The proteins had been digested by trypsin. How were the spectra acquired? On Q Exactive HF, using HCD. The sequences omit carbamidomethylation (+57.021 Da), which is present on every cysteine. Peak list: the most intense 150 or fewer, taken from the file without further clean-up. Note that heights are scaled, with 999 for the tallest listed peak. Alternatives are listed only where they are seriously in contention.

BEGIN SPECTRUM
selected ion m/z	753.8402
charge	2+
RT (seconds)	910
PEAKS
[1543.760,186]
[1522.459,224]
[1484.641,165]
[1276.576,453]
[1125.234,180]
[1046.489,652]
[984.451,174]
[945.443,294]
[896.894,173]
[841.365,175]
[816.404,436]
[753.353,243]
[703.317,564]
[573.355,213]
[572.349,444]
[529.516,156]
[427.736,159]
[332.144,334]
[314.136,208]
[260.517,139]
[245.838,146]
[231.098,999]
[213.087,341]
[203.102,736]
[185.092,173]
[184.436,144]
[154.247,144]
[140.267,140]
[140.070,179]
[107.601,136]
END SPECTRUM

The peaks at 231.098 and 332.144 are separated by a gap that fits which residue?
The residue mass of threonine (T) is 101.048, which matches the gap of 101.046.

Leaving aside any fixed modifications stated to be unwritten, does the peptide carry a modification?
No, none to report.

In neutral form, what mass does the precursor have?
By the relation M = (m/z − 1.00728) × 2, M is 1505.666 Da.

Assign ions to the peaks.
703.317 (y6); 816.404 (y7 +I); 945.443 (y8 +E); 1046.489 (y9 +T); 1276.576 (y11 +TE); 231.098 (b2 +TE); 332.144 (b3 +T); 213.087 (b2-H2O); 314.136 (b3-H2O); 203.102 (a2)

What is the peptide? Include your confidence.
{"TETETEINCQGPK": "99%"}

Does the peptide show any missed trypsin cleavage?
None present.

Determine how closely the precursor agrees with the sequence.
Calc. m/z 753.8407, error -0.6 ppm.

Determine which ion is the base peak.
The m/z 231.098 peak is b2, meaning the first 2 residues (TE), charge 1+.

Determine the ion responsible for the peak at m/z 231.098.
The signal at m/z 231.098 corresponds to b2, namely the first 2 residues (TE), charge 1+.